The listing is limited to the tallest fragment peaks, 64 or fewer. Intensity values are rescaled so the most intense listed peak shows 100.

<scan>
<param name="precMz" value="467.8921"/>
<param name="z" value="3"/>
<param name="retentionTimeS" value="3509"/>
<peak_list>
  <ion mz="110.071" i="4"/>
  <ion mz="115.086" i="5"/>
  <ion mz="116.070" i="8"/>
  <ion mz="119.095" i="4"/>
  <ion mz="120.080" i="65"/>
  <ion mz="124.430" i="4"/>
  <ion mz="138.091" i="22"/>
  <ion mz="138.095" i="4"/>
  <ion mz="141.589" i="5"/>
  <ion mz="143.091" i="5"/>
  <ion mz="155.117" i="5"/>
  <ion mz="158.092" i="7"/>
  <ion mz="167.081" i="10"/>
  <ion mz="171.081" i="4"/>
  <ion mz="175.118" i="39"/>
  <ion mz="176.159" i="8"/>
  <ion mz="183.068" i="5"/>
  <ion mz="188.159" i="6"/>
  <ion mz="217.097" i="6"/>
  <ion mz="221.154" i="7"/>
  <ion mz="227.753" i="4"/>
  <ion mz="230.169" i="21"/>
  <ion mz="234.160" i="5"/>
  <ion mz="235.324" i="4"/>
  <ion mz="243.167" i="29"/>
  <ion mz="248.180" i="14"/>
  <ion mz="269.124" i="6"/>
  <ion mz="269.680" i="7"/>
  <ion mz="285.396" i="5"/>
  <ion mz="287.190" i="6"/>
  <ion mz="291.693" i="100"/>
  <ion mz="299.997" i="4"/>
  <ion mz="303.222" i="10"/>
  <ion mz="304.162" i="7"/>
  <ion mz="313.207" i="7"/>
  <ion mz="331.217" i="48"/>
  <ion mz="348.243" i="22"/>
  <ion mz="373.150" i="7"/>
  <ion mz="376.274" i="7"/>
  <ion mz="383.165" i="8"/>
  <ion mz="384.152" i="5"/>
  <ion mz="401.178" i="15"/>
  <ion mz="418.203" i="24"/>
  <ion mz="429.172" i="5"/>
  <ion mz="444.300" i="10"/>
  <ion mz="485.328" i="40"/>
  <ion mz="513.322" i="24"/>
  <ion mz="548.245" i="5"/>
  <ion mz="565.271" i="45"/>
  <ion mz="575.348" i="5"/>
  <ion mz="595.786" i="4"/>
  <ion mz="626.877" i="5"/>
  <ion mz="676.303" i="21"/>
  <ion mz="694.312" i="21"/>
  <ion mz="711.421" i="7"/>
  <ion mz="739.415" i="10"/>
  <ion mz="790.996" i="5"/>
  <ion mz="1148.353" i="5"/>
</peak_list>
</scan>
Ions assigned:
  175.12 y1 +R
  304.16 y2 +E
  418.20 y3 +N
  565.27 y4 +F
  694.31 y5 +E
  331.22 b1 +[+229.1629]-T
  444.30 b2 +L
  158.09 y1-NH3
  401.18 y3-NH3
  548.25 y4-NH3
  676.30 y5-H2O
  513.32 b3-H3PO4
  739.42 b5-H3PO4
  303.22 a1
  120.08 immonium F
  230.17 whole tag
Interpretation: [+229.1629]-TLS[+79.9663]PEFNER (high, 99%)
PTMs: a TMT 6/10/11-plex tag on the N-terminus and phosphorylation on S3; Elemental formula: C55[13C]4H94N14[15N]O22P; Mass error: +0.3 ppm; Explained intensity: 46%; Cleavages seen: 7 of 8; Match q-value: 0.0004; Protein match: Extended synaptotagmin-1 (ESYT1, Q9BSJ8); Protein positions: 1032-1040; Taxon: Homo sapiens; Neutral mass: 1400.654 Da

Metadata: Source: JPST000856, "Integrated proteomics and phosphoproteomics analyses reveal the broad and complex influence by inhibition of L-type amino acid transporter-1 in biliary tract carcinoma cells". Derived from Homo sapiens. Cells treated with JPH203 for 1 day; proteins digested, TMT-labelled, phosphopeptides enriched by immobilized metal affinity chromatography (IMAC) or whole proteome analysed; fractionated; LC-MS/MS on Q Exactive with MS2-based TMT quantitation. Sample conditions: strain: KKU-100; material: biliary tract cancer cells; extract: IMAC phosphopeptide enrichment. The protease here was trypsin. Instrument for these spectra: Q Exactive.